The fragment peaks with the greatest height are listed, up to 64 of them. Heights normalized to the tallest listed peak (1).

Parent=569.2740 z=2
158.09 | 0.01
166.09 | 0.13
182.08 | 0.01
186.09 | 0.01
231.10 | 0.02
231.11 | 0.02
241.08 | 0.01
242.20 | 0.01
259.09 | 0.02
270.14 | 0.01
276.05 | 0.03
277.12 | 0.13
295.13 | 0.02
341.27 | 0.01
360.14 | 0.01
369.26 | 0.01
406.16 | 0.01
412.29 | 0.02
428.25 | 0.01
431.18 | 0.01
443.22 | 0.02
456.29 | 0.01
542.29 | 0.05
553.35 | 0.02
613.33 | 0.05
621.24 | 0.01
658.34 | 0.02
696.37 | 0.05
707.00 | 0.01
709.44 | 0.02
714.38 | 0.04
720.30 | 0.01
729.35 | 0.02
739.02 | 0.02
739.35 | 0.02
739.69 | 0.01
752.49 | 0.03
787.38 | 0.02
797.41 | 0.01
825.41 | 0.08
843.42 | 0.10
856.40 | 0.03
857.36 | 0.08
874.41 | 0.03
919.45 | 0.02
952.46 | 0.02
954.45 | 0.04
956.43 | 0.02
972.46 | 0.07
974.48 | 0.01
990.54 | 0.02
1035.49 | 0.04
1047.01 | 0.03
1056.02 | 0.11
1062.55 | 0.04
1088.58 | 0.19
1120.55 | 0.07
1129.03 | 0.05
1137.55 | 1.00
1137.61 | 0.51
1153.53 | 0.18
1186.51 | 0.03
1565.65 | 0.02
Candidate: NAKEVATEEF
Probability: 99%
Close rivals: nothing close
Modifications: none
Elemental formula: C49H76N12O19
Theoretical neutral mass: 1136.5350 Da
Precursor error: -1.3 ppm
Cleavages seen: 7 of 9
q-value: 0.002
Source protein: Telomere-associated protein RIF1 (RIF1, Q5UIP0)
Protein positions: 1960-1969
Protein's organism: Homo sapiens
Observed mass: 1136.533 Da
Peak identities: y2-H2O = 277.12, y1 = 166.09, b8 = 843.42, b8-H2O = 825.41, b9 = 972.46, b6 = 613.33, b7-H2O = 696.37, b5 = 542.29, b9-H2O = 954.45, b7 = 714.38, y2 = 295.13, y8 = 952.46, b4 = 443.22, internal-ATEE = 431.18, internal-TEE = 360.14, internal-AKEV = 428.25, y3-H2O = 406.16, b2 = 186.09, a2 = 158.09

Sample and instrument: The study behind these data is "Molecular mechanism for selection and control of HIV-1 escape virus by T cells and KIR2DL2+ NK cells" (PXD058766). The study covers Homo sapiens and Human immunodeficiency virus 1. Recorded for this sample: strain: CD4.221-C*12:02; material: B lymphoblastoid cells; treatment: HIV-1 NL4-3 infection; genotype: virus wild type; time: 3 days post infection; extract: HLA class I peptides (W6/32 immunoprecipitation); fraction: even fraction pool. The spectra come from peptides that were not subjected to protease digestion. Instrument: Q Exactive HF.